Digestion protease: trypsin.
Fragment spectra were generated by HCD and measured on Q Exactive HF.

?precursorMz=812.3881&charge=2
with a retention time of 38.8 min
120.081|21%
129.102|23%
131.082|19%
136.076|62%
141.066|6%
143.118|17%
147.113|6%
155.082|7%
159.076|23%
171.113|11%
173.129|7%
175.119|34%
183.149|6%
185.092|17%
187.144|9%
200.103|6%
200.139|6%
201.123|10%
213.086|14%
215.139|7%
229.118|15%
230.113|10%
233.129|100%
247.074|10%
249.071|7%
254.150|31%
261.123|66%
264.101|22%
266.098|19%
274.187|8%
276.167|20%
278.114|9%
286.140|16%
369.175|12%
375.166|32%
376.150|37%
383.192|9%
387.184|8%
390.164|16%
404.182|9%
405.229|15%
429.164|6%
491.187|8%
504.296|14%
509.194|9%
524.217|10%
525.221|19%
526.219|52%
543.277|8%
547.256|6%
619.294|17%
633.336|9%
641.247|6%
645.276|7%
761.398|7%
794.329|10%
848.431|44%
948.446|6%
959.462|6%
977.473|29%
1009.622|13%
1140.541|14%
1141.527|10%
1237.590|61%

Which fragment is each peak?
  175.119 y1 +R
  274.187 y2 +V
  405.229 y3 +M
  504.296 y4 +V
  633.336 y5 +E
  761.398 y6 +Q
  848.431 y7 +S
  977.473 y8 +E
  1140.541 y9 +Y
  1237.590 y10 +P
  619.294 y10(2+)
  159.076 b2 +GT
  387.184 b4 +LD
  959.462 y8-H2O
  141.066 b2-H2O
  254.150 b3-H2O
  369.175 b4-H2O
  131.082 a2
  376.150 int. DPY
  390.164 int. PYE
  136.076 imm. Y

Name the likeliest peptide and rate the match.
GTLDPYESQEVMVR
P(correct): 99%

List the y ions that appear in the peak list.
y1, y2, y3, y4, y5, y6, y7, y8, y9 and y10.